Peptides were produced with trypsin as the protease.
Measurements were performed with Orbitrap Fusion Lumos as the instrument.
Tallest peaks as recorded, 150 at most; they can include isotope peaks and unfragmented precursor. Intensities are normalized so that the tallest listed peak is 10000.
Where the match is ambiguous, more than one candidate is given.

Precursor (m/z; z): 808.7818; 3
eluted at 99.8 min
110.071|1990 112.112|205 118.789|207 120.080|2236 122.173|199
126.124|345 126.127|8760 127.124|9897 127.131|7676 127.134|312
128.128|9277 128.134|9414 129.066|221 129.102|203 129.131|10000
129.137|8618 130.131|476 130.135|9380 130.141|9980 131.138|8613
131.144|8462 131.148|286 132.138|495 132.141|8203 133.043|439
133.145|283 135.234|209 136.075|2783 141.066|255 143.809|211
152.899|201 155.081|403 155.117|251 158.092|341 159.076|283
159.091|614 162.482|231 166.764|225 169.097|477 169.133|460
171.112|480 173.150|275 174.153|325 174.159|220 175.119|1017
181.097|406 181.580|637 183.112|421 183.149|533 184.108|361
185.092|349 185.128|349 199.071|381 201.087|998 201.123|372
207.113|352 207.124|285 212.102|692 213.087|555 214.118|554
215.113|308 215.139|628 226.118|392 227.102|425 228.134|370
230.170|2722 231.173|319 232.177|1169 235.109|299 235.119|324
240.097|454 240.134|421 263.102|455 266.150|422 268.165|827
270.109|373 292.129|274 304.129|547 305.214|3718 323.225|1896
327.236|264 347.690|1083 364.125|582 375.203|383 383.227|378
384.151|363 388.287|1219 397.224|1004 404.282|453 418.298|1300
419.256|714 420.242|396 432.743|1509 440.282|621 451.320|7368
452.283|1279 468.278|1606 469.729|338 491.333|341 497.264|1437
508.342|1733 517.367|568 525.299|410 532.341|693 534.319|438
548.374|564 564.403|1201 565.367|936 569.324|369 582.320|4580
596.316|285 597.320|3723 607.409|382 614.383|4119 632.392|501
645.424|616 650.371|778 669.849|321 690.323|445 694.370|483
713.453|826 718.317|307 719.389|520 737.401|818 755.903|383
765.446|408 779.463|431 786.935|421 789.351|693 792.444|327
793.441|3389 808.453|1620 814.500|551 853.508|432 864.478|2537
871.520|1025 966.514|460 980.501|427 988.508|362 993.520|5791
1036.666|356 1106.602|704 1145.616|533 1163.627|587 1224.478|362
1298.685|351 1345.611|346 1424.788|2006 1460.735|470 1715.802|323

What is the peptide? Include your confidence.
1. (+304.21)-YEPVAEIGVGAYGTVYK(+304.21) | 0.99

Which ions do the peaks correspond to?
129.131 [reporter], 130.141 [reporter], 127.124 [reporter], 128.134 [reporter], 130.135 [reporter], 128.128 [reporter], 126.127 [reporter], 129.137 [reporter], 131.138 [reporter], 131.144 [reporter], 132.141 [reporter], 127.131 [reporter], 451.320 [y1], 993.520 [b6], 614.383 [y2], 597.320 [b2], 305.214 [tag ion], 793.441 [b4], 136.075 [immonium Y], 864.478 [b5], 468.278 [b1], 871.520 [y5], 268.165 [int. PVA], 713.453 [y3], 1106.602 [b7], 440.282 [a1], 1163.627 [b8], 214.118 [int. GVG], 814.500 [y4], 1145.616 [b8-H2O], 132.138 [reporter], 694.370 [b3], 130.131 [reporter], 853.508 [y5-H2O], 765.446 [a4], 228.134 [int. VGA], 569.324 [a2], 126.124 [reporter], 127.134 [reporter], 131.148 [reporter], 133.145 [reporter], 292.129 [int. GAY]

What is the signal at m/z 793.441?
m/z 793.441 is assigned as b4, that is, the first 4 residues (YEPV), charge 1+.

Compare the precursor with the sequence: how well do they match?
The error is +0.1 ppm relative to the theoretical m/z of 808.7817.

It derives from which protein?
Cyclin-dependent kinase 4 (Cdk4, P30285), residues 6 to 22.